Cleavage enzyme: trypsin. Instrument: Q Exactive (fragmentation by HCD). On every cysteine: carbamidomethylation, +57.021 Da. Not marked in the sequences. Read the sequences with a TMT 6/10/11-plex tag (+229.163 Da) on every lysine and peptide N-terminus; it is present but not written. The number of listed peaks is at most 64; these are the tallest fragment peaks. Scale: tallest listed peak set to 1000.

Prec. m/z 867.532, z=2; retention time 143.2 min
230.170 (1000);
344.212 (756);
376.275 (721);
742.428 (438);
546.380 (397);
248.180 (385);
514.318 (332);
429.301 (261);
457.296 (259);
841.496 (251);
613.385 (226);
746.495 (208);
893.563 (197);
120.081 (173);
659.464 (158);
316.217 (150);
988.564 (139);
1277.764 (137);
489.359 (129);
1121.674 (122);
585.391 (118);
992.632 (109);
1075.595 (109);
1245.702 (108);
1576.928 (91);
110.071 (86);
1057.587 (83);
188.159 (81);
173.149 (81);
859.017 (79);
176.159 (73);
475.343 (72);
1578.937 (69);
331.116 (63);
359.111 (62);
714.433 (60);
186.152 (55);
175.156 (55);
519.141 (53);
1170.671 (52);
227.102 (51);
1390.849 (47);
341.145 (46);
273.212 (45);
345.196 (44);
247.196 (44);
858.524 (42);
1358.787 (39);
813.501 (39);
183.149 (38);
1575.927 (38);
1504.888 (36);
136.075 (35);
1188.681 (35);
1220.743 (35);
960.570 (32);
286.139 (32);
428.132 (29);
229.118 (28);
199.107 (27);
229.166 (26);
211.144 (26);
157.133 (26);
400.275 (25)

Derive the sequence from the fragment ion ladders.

The precursor m/z of 867.532 at charge 2+ translates to a neutral mass of 1733.049 Da.

y ladder from the C-terminus, baseline water + proton = 19.018:
y1 376.275: +357.257 = K(+229.16)
y2 489.359: +113.084 = L/I
y3 546.380: +57.021 = G
y4 659.464: +113.084 = L/I
y5 746.495: +87.031 = S
y6 893.563: +147.068 = F
y7 992.632: +99.069 = V
y8 1121.674: +129.042 = E
y9 1220.743: +99.069 = V
y10 1277.764: +57.021 = G
y11 1390.849: +113.085 = L/I
Intact peptide (MH+) less the final y ion: 343.21 = N with the terminal +229.16

Beginning at a proton (1.007), read the b ions from the N-terminus:
b1 344.212: +343.205 = N with the terminal +229.16
b2 457.296: +113.084 = L/I
b3 514.318: +57.022 = G
b4 613.385: +99.067 = V
b5 742.428: +129.043 = E
b6 841.496: +99.068 = V
b7 988.564: +147.068 = F
b8 1075.595: +87.031 = S
b9 1188.681: +113.086 = L/I
b10 1245.702: +57.021 = G
b11 1358.787: +113.085 = L/I
From the last b ion to the whole peptide (MH+, less water): 357.26 = K(+229.16)

The matched peptide reads NIGVEVFSLGIK and has a calculated mass of 1733.049 Da. The steps do not tell L from I, so the letters chosen there are not shown by the ladders.

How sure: 99%
Labelled peaks: 230.170 [tag ion] | 344.212 [b1] | 376.275 [y1] | 742.428 [b5] | 546.380 [y3] | 514.318 [b3] | 429.301 [a2] | 457.296 [b2] | 841.496 [b6] | 613.385 [b4] | 746.495 [y5] | 893.563 [y6] | 120.081 [F immonium] | 659.464 [y4] | 316.217 [a1] | 988.564 [b7] | 1277.764 [y10] | 489.359 [y2] | 1121.674 [y8] | 585.391 [a4] | 992.632 [y7] | 1075.595 [b8] | 1245.702 [b10] | 1057.587 [b8-H2O] | 859.017 [precursor-NH3++] | 714.433 [a5] | 1170.671 [b9-H2O] | 1390.849 [y11] | 858.524 [precursor-H2O++] | 1358.787 [b11] | 813.501 [a6] | 1188.681 [b9] | 1220.743 [y9] | 960.570 [a7] | 286.139 [internal GVE] | 229.118 [internal VE]